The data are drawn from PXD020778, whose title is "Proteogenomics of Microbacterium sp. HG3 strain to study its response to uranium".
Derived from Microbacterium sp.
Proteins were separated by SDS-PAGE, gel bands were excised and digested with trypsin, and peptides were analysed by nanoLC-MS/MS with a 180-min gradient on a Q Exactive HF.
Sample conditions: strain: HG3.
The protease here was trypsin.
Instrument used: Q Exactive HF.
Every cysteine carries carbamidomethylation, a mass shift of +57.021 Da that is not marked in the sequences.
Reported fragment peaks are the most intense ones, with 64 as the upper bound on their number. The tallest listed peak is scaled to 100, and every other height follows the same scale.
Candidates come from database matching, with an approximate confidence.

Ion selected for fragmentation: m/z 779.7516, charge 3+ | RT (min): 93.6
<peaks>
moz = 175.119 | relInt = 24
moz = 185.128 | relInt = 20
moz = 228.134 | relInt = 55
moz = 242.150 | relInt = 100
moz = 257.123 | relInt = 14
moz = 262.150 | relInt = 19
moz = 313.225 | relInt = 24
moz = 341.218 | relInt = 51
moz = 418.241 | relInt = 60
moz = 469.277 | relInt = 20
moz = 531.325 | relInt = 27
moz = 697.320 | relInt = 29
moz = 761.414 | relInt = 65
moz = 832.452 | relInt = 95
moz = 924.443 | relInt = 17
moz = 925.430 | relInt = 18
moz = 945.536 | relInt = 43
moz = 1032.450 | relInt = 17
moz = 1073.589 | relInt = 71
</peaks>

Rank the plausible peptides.
AGLVQPGEGINEVQLATELGVSR, 99%

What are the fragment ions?
242.15 = b3 | 832.45 = y8 | 1073.59 = y10 | 761.41 = y7 | 418.24 = y4 | 228.13 = internal VQ | 341.22 = b4 | 945.54 = y9 | 531.33 = y5 | 175.12 = y1 | 313.23 = a4 | 469.28 = b5 | 185.13 = internal LA | 262.15 = y2